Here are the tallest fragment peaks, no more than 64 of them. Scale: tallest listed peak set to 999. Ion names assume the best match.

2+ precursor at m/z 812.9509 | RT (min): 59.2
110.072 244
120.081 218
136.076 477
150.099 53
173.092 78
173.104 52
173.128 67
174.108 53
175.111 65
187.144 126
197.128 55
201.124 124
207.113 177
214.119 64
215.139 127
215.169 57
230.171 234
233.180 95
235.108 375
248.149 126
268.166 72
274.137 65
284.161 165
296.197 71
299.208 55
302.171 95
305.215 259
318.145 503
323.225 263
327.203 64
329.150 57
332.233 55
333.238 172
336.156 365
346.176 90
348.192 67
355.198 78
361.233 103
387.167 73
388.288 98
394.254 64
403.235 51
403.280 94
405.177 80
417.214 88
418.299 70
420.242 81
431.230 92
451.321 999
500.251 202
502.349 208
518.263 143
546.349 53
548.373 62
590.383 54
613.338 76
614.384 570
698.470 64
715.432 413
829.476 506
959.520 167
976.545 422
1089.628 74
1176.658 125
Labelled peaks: 451.321 (y1) | 614.384 (y2) | 829.476 (y4) | 318.145 (b3-H2O) | 136.076 (imm. Y) | 976.545 (y5) | 715.432 (y3) | 235.108 (b2) | 336.156 (b3) | 305.215 (tag ion) | 120.081 (imm. F) | 207.113 (a2) | 959.520 (y5-NH3) | 284.161 (TLS-H2O internal) | 518.263 (b5-H2O) | 215.139 (TL internal) | 187.144 (TL-CO internal) | 1176.658 (y7) | 201.124 (LS internal) | 302.171 (TLS internal) | 431.230 (b4-H2O) | 173.092 (AT internal) | 1089.628 (y6) | 173.128 (LS-CO internal) | 348.192 (SLF internal) | 197.128 (TL-H2O internal)
Sequences that fit:
- YATLSLFNTYK(tmtpro) | almost certain
PTMs: a TMTpro tag on K11; Elemental formula: C71[13C]7H118N14[15N]2O21; Theoretical neutral mass: 1623.8833 Da; Taxon: Homo sapiens; Residues whose order the peaks leave open: Y1-A2

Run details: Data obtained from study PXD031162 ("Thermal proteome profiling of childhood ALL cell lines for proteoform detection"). The sample material stems from Homo sapiens. Sample details: material: cells; health: childhood B cell precursor acute lymphoblastic leukemia; extract: soluble protein after heat treatment; fraction: 55. Proteins were proteolysed with trypsin. MS/MS on Q Exactive HF, fragmentation by HCD.